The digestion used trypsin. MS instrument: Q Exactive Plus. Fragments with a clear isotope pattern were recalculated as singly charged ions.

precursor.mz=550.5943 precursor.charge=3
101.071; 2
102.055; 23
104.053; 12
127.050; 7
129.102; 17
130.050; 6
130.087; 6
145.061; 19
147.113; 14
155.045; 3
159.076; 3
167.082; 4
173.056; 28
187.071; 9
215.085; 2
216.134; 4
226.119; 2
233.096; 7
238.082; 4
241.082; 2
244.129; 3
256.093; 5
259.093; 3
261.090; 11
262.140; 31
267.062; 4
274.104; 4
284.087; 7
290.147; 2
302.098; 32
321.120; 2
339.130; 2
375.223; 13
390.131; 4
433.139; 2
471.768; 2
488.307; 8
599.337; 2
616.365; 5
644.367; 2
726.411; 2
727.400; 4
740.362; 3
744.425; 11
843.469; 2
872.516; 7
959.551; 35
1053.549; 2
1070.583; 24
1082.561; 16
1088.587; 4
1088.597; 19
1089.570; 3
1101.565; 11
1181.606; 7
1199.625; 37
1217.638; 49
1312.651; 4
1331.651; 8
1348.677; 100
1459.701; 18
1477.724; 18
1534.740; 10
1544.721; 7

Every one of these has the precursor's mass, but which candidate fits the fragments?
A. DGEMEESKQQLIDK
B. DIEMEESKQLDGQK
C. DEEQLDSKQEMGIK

The answer is A, DGEMEESKQQLIDK. Match counts for b and y ions: 16 for A, 2 for B and 2 for C.

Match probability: 99%
Matched peaks: 147.113 y1 +K; 262.140 y2 +D; 375.223 y3 +I; 488.307 y4 +L; 616.365 y5 +Q; 744.425 y6 +Q; 872.516 y7 +K; 959.551 y8 +S; 1088.597 y9 +E; 1217.638 y10 +E; 1348.677 y11 +M; 1477.724 y12 +E; 1534.740 y13 +G; 173.056 b2 +DG; 302.098 b3 +E; 433.139 b4 +M; 129.102 y1-18; 130.087 y1-17; 244.129 y2-18; 599.337 y5-17; 726.411 y6-18; 727.400 y6-17; 471.768 y8-17^2; 1070.583 y9-18; 1199.625 y10-18; 1331.651 y11-17; 1459.701 y12-18; 155.045 b2-18; 284.087 b3-18; 145.061 a2; 274.104 a3; 159.076 internal-GE-28; 187.071 internal-GE; 216.134 internal-SK; 233.096 internal-EM-28; 241.082 internal-EE-18; 259.093 internal-EE; 261.090 internal-EM; 390.131 internal-EME; 101.071 imm(Q); 102.055 imm(E); 104.053 imm(M)